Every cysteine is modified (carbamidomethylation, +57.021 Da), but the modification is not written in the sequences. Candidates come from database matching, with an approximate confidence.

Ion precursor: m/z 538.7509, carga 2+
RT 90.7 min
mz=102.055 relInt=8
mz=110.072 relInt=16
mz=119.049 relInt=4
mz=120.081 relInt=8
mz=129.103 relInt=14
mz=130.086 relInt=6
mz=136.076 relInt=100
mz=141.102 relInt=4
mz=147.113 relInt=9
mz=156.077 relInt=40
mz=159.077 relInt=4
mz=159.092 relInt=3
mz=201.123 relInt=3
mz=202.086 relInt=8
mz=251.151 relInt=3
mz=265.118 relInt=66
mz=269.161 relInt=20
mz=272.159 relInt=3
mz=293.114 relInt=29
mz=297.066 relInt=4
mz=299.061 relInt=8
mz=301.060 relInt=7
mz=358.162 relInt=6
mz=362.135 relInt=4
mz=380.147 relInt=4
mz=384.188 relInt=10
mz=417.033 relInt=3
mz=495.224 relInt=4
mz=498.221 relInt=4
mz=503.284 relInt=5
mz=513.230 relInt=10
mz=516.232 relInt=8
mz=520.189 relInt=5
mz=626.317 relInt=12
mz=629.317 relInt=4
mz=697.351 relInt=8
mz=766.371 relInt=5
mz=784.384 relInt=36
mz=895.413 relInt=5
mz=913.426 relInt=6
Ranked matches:
- YESALEDLH | near certain
Mods: none
Elemental formula: C47H69N11O18
Monoisotopic mass: 1075.4822 Da
Error: +4.7 ppm
Explained intensity: 79%
Bond coverage: 8 of 8
Precursor neutral mass: 1075.487 Da
Peak identities:
E immonium: 102.055
H immonium: 110.072
Y immonium: 136.076
y_1: 156.077
internal SA: 159.077
y_2-H2O: 251.151
a_2: 265.118
y_2: 269.161
internal SAL: 272.159
b_2: 293.114
internal LED: 358.162
b_3-H2O: 362.135
b_3: 380.147
y_3: 384.188
y_4-H2O: 495.224
y_4: 513.230
y_5: 626.317
y_6: 697.351
y_7-H2O: 766.371
y_7: 784.384
y_8-H2O: 895.413
y_8: 913.426

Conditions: The biological material was derived from Homo sapiens. Conditions of this sample: method: Q Exactive, LC-MS/MS. MS2 fragmentation method: HCD.